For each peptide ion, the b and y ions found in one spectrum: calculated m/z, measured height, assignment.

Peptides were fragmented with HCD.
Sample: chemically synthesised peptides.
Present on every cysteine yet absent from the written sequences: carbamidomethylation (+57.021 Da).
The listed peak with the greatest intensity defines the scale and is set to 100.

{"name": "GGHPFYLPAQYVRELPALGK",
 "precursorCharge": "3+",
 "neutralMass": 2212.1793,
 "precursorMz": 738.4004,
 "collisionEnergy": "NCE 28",
 "data": [[147.11,6,"y1"],[204.13,17,"y2"],[252.11,99,"b3"],[317.22,7,"y3"],[349.16,3,"b4"],[485.31,12,"y5"],[496.23,4,"b5"],[598.39,1,"y6"],[659.29,4,"b6"],[721.41,25,"y13^2"],[772.38,7,"b7"],[777.95,11,"y14^2"],[808.40,2,"b14^2"],[859.49,11,"y15^2"],[864.95,9,"b15^2"],[913.47,2,"b16^2"],[933.02,11,"y16^2"],[940.47,1,"b9"],[948.99,12,"b17^2"],[981.55,100,"y17^2"],[1005.53,7,"b18^2"],[1034.04,4,"b19^2"],[1145.67,1,"y10"],[1273.73,1,"y11"],[1441.82,11,"y13"]]}

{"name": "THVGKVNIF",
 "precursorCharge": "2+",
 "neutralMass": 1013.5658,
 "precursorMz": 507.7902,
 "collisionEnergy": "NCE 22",
 "data": [[166.09,11,"y1"],[239.11,100,"b2"],[279.17,7,"y2"],[338.18,40,"b3"],[368.71,3,"b7^2"],[393.21,1,"y3"],[395.20,2,"b4"],[425.25,97,"b8^2"],[457.27,31,"y8^2"],[492.28,2,"y4"],[523.30,3,"b5"],[620.38,2,"y5"],[622.37,5,"b6"],[677.40,49,"y6"],[736.41,11,"b7"],[776.47,94,"y7"],[849.49,9,"b8"]]}

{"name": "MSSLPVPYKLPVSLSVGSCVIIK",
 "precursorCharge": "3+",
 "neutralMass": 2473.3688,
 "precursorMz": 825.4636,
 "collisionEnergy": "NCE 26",
 "data": [[147.11,14,"y1"],[219.08,14,"b2"],[260.20,9,"y2"],[306.11,18,"b3"],[419.20,10,"b4"],[615.32,16,"b6"],[679.89,9,"y13^2"],[719.41,25,"y6"],[776.43,100,"y7"],[800.44,11,"b15^2"],[875.50,27,"y8"],[930.54,74,"y17^2"],[962.53,49,"y9"],[1028.60,93,"y19^2"],[1075.62,8,"y10"],[1108.10,9,"b21^2"],[1116.61,23,"b10"],[1162.65,18,"y11"],[1358.77,34,"y13"]]}

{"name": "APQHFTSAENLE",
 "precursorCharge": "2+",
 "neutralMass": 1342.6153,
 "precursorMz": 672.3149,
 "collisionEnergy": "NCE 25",
 "data": [[148.06,13,"y1"],[261.14,27,"y2"],[375.19,9,"y3"],[385.19,1,"b7^2"],[420.70,2,"b8^2"],[434.21,4,"b4"],[485.22,14,"b9^2"],[504.23,4,"y4"],[524.24,2,"y9^2"],[542.25,100,"b10^2"],[575.27,1,"y5"],[581.28,11,"b5"],[598.79,60,"b11^2"],[636.80,3,"y11^2"],[662.30,2,"y6"],[682.33,10,"b6"],[763.35,2,"y7"],[769.36,6,"b7"],[840.40,18,"b8"],[969.44,38,"b9"],[1083.49,67,"b10"],[1196.57,10,"b11"]]}

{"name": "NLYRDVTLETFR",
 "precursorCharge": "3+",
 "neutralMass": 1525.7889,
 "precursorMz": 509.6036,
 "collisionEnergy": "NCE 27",
 "data": [[175.12,5,"y1"],[212.12,1,"y3^2"],[228.13,7,"b2"],[276.64,1,"y4^2"],[322.19,5,"y2"],[331.67,2,"b5^2"],[333.18,4,"y5^2"],[381.20,1,"b6^2"],[383.71,1,"y6^2"],[391.20,1,"b3"],[423.24,26,"y3"],[431.72,4,"b7^2"],[488.27,1,"b8^2"],[547.30,1,"b4"],[552.28,51,"y4"],[568.81,5,"y9^2"],[650.34,100,"y10^2"],[662.33,8,"b5"],[665.36,30,"y5"],[706.88,14,"y11^2"],[761.39,11,"b6"],[766.41,15,"y6"],[862.44,15,"b7"],[865.48,1,"y7"],[975.53,3,"b8"],[980.50,1,"y8"],[1104.57,1,"b9"]]}

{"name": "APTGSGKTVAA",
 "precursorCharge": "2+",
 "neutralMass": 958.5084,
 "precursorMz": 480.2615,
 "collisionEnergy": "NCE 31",
 "data": [[161.09,52,"y2"],[169.10,71,"b2"],[270.14,13,"b3"],[327.17,12,"b4"],[435.74,15,"b10^2"],[444.74,100,"y10^2"],[546.32,13,"y6"],[599.31,15,"b7"],[633.36,12,"y7"],[690.38,60,"y8"],[791.43,91,"y9"],[799.43,26,"b9"]]}

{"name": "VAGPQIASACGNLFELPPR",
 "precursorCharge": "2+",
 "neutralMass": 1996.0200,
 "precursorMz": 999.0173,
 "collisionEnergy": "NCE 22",
 "data": [[272.17,2,"y2"],[369.22,100,"y3"],[453.25,6,"b5"],[482.31,14,"y4"],[566.33,23,"b6"],[611.35,7,"y5"],[637.37,20,"b7"],[724.40,4,"b8"],[758.42,10,"y6"],[795.44,8,"b9"],[871.50,4,"y7"],[885.45,22,"y16^2"],[913.96,48,"y17^2"],[949.48,5,"y18^2"],[955.47,6,"b10"],[985.55,2,"y8"],[1042.57,11,"y9"],[1202.60,21,"y10"],[1239.61,8,"b13"],[1273.64,12,"y11"],[1360.67,37,"y12"],[1386.68,5,"b14"],[1431.70,42,"y13"],[1515.73,8,"b15"],[1544.79,7,"y14"],[1628.81,49,"b16"]]}

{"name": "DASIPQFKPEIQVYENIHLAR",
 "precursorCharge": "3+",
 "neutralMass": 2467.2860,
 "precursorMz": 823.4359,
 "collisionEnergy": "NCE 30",
 "data": [[175.12,15,"y1"],[187.07,19,"b2"],[246.16,6,"y2"],[248.65,3,"y4^2"],[274.10,57,"b3"],[359.24,6,"y3"],[362.22,3,"y6^2"],[387.19,5,"b4"],[496.30,17,"y4"],[508.27,9,"y8^2"],[557.80,4,"y9^2"],[621.83,5,"y10^2"],[723.43,16,"y6"],[727.39,4,"b13^2"],[791.42,15,"y13^2"],[852.47,16,"y7"],[855.47,11,"y14^2"],[929.00,6,"y15^2"],[930.46,4,"b16^2"],[984.51,4,"b9"],[1015.53,34,"y8"],[1041.56,100,"y17^2"],[1114.60,18,"y9"],[1242.66,8,"y10"],[1581.84,21,"y13"]]}

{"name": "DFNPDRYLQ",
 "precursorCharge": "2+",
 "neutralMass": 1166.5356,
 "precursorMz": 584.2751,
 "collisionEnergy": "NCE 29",
 "data": [[147.08,36,"y1"],[260.16,6,"y2"],[263.10,29,"b2"],[373.17,1,"b6^2"],[377.15,10,"b3"],[396.21,22,"y6^2"],[423.22,1,"y3"],[453.23,9,"y7^2"],[454.70,1,"b7^2"],[474.20,1,"b4"],[511.24,1,"b8^2"],[579.32,4,"y4"],[694.35,5,"y5"],[745.33,3,"b6"],[791.40,100,"y6"],[905.45,25,"y7"],[908.39,8,"b7"],[1021.47,18,"b8"]]}

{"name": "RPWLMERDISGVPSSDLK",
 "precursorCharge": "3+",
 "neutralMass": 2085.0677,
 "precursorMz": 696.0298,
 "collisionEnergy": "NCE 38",
 "data": [[147.11,100,"y1"],[260.20,55,"y2"],[375.22,7,"y3"],[542.77,24,"b8^2"],[642.83,7,"b10^2"],[646.34,26,"y6"],[671.34,32,"b11^2"],[720.87,28,"b12^2"],[769.40,8,"b13^2"],[813.41,17,"b6"],[856.43,8,"b15^2"],[889.46,7,"y9"],[913.95,99,"b16^2"]]}

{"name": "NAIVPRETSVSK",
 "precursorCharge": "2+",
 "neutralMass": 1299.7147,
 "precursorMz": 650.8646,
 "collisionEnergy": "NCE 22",
 "data": [[147.11,1,"y1"],[186.09,1,"b2"],[234.14,3,"y2"],[299.17,4,"b3"],[398.24,1,"b4"],[501.78,1,"y9^2"],[558.32,1,"y10^2"],[651.39,100,"b6"],[903.49,4,"y8"],[1002.56,2,"y9"],[1067.58,3,"b10"],[1115.64,1,"y10"]]}

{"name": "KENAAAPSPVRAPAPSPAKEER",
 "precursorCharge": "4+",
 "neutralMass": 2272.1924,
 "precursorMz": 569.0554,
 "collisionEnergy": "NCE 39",
 "data": [[175.12,46,"y1"],[258.14,8,"b2"],[281.15,4,"y4^2"],[304.16,44,"y2"],[305.16,9,"y8^3"],[365.20,54,"y6^2"],[372.19,6,"b3"],[408.71,7,"y7^2"],[433.20,26,"y3"],[443.22,18,"b4"],[502.28,4,"y14^3"],[514.26,20,"b5"],[531.29,5,"y15^3"],[561.30,51,"y4"],[561.31,51,"b11^2"],[563.64,7,"y16^3"],[585.30,43,"b6"],[587.32,4,"y17^3"],[596.83,13,"b12^2"],[632.34,62,"y5"],[645.35,6,"b13^2"],[680.87,65,"b14^2"],[704.39,4,"y13^2"],[729.39,100,"y6"],[729.40,100,"b15^2"],[752.92,44,"y14^2"],[772.91,5,"b16^2"],[796.43,29,"y15^2"],[816.42,33,"y7"],[844.96,91,"y16^2"],[880.48,19,"y17^2"],[913.47,14,"y8"],[915.99,18,"y18^2"],[951.51,6,"y19^2"],[1081.56,6,"y10"]]}

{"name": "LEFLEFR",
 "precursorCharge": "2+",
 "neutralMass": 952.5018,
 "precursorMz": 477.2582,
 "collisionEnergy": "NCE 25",
 "data": [[175.12,2,"y1"],[243.13,47,"b2"],[282.66,1,"y4^2"],[322.19,10,"y2"],[356.19,6,"y5^2"],[390.20,7,"b3"],[420.72,1,"y6^2"],[451.23,15,"y3"],[503.29,1,"b4"],[564.31,19,"y4"],[632.33,1,"b5"],[711.38,100,"y5"],[840.43,18,"y6"]]}